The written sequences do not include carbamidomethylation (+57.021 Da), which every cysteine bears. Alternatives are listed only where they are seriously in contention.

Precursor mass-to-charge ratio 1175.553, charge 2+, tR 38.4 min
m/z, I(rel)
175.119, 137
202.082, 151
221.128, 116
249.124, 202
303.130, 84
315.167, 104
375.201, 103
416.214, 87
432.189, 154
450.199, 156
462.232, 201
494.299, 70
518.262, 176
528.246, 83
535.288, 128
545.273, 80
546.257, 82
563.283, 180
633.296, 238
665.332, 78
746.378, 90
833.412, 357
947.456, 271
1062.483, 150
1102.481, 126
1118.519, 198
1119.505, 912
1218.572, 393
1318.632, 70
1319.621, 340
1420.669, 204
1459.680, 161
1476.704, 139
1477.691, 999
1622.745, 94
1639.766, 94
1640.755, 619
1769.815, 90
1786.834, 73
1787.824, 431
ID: FTSNIFYGTTVGN(deam)NSLGNSAER
Conf.: leaning
Runners-up: FTSNIFYGTTVGNN(deam)SLGNSAER - doubtful
Protein: Candidate beta-glycosidase Glycoside hydrolase family 16 (Fjoh_3867, A5FD36)
Residues: 184-205
Taxon: Flavobacterium johnsoniae
Observed mass: 2349.091 Da
Fragment matches, taking the likeliest candidate:
y1: 175.119
internal SN: 202.082
a2: 221.128
b2: 249.124
internal TSN: 303.130
internal SNI: 315.167
y3: 375.201
internal TSNI: 416.214
b4-H2O: 432.189
b4: 450.199
y4: 462.232
a5: 535.288
b5-H2O: 545.273
b5-NH3: 546.257
b5: 563.283
y6: 633.296
y7: 746.378
y8: 833.412
y9: 947.456
y10: 1062.483
y11-NH3: 1102.481
y11: 1119.505
y12: 1218.572
y13: 1319.621
y14: 1420.669
y15-H2O: 1459.680
y15: 1477.691
y16-H2O: 1622.745
y16: 1640.755
y17-H2O: 1769.815
y17: 1787.824

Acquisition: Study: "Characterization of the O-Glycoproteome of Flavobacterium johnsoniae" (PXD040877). The sample was obtained from Flavobacterium johnsoniae UW101. Protein cleavage by trypsin. Which instrument? Orbitrap Fusion Lumos.